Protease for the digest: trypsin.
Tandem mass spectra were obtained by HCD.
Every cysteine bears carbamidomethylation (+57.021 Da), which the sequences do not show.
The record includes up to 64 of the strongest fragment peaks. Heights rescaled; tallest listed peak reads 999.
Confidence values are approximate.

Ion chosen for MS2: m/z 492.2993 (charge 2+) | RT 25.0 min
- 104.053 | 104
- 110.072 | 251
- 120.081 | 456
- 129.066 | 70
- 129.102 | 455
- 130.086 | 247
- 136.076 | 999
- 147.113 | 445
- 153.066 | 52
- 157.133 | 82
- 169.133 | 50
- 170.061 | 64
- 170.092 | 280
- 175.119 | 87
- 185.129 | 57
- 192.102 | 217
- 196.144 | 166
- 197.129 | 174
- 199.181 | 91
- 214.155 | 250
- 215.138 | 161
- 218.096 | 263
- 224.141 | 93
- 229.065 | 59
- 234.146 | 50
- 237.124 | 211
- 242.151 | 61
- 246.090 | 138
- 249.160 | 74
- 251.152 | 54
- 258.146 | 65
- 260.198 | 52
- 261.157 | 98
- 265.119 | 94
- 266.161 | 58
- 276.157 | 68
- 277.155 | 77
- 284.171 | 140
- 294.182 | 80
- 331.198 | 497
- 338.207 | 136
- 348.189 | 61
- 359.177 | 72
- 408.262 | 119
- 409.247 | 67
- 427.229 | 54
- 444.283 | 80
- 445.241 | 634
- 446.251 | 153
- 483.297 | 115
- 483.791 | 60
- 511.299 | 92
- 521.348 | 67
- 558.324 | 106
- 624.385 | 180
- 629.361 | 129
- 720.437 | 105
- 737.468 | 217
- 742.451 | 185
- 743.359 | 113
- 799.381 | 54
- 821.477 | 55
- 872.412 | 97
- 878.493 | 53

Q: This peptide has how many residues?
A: 9 amino acid residues.

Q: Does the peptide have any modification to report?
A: Negative.

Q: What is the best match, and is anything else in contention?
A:
1) QIIAIPSNK (very high, 99%)

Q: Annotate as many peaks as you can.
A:
129.102 → y1-H2O+
130.086 → y1-NH3+
147.113 → y1+
214.155 → a2+
224.141 → b2-H2O+
242.151 → b2+
261.157 → y2+
338.207 → b3-NH3+
348.189 → y3+
408.262 → b4-H2O+
409.247 → b4-NH3+
427.229 → y4-H2O+
445.241 → y4+
483.297 → prec-H2O++
483.791 → prec-NH3++
521.348 → b5-H2O+
558.324 → y5+
629.361 → y6+
742.451 → y7+
Probably co-isolated: NMLLNLHK, 2+, precursor 491.78. Ions: b2+ 246.090, y2+ 284.171, b3+ 359.177, y4+ 511.299, y5+ 624.385, y6+ 737.468